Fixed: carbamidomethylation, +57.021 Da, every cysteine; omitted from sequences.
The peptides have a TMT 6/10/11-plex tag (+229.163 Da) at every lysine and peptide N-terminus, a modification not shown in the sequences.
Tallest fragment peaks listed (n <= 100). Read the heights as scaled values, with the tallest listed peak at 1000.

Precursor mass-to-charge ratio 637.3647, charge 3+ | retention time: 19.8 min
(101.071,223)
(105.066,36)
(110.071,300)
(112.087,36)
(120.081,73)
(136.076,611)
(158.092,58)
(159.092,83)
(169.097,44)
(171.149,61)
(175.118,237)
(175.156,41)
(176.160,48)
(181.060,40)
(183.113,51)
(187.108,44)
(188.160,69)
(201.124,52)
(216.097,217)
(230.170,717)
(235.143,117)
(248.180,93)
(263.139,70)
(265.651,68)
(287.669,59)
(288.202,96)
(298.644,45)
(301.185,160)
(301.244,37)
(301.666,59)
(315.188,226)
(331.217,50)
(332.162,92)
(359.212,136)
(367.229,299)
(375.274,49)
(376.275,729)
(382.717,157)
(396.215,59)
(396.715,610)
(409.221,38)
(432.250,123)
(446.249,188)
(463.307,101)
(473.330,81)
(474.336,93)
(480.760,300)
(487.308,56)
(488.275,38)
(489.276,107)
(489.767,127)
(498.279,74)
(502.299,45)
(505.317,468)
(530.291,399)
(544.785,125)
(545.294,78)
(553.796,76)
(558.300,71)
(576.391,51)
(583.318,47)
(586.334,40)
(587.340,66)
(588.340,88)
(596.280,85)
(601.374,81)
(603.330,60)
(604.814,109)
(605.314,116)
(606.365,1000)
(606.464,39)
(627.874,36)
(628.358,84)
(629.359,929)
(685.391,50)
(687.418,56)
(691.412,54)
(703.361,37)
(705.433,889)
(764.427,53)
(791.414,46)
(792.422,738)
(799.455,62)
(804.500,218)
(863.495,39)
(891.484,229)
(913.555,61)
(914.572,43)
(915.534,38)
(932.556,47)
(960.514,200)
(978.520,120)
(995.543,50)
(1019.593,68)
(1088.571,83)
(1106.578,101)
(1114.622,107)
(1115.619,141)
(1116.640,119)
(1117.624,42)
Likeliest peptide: HYVYVSQVVTEK, 0.99
Chemical formula: C83[13C]8H142N18[15N]2O24
Mass error: +0.4 ppm
Protein match: Protein transport protein Sec31A (SEC31A, Q5F3X8)
Position in protein: 425-436
Neutral mass: 1909.072 Da
Peptide ends: one end was not made by the enzyme
Assigned peaks:
y1: 376.275
y2: 505.317
y3: 606.365
y4: 705.433
y5: 804.500
y6: 932.556
y7: 1019.593
b1: 367.229
b2: 530.291
b2 2+: 265.651
b3: 629.359
b4: 792.422
b4 2+: 396.715
b5: 891.484
b5 2+: 446.249
b6: 978.520
b6 2+: 489.767
b7: 1106.578
b7 2+: 553.796
b8 2+: 603.330
y2-H2O: 487.308
y4-H2O: 687.418
y6-NH3: 915.534
b6-H2O: 960.514
b6-H2O 2+: 480.760
b7-H2O: 1088.571
b7-H2O 2+: 544.785
a2: 502.299
a4: 764.427
a5: 863.495
int VS-H2O: 169.097
int VT-H2O: 183.113
int VS: 187.108
int VT: 201.124
int SQ: 216.097
int YV-CO: 235.143
int YV: 263.139
Q immonium: 101.071
H immonium: 110.071
Y immonium: 136.076
whole tag: 230.170

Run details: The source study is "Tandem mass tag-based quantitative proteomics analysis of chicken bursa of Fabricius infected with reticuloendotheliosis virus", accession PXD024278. The sample material stems from Gallus gallus. Enzyme: trypsin. Mass spectrometer Q Exactive Plus, fragmentation HCD.